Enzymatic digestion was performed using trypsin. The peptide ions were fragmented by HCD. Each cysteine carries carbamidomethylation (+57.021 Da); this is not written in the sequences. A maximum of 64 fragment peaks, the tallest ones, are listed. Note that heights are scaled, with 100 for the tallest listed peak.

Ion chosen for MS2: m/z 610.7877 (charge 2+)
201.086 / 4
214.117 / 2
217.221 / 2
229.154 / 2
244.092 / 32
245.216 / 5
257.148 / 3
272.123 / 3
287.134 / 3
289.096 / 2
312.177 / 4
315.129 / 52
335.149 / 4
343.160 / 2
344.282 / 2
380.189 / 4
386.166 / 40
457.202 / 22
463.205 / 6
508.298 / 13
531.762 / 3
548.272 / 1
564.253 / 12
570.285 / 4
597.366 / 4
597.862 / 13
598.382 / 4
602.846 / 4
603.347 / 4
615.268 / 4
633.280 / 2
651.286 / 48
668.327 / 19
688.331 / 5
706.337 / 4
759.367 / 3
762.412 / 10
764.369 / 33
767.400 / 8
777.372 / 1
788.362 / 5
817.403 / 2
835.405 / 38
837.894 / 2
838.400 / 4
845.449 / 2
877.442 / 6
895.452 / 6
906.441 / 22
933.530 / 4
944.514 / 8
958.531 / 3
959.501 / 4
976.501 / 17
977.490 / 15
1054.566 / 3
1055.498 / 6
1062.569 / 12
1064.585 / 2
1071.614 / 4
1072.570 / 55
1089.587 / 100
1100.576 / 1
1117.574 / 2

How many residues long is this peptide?
11 amino acid residues.

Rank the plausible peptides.
(+43.01)-AEAAALSTQCR
Confidence in the match: confident
Other contenders: -

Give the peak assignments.
201.086: internal-EA, 214.117: internal-AAA, 244.092: b2, 272.123: internal-EAA, 287.134: a3, 289.096: internal-QC, 315.129: b3, 335.149: y2, 343.160: internal-EAAA, 386.166: b4, 457.202: b5, 463.205: y3, 564.253: y4, 570.285: b6, 633.280: y5-H2O, 651.286: y5, 764.369: y6, 817.403: y7-H2O, 835.405: y7, 906.441: y8

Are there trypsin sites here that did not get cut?
No missed sites.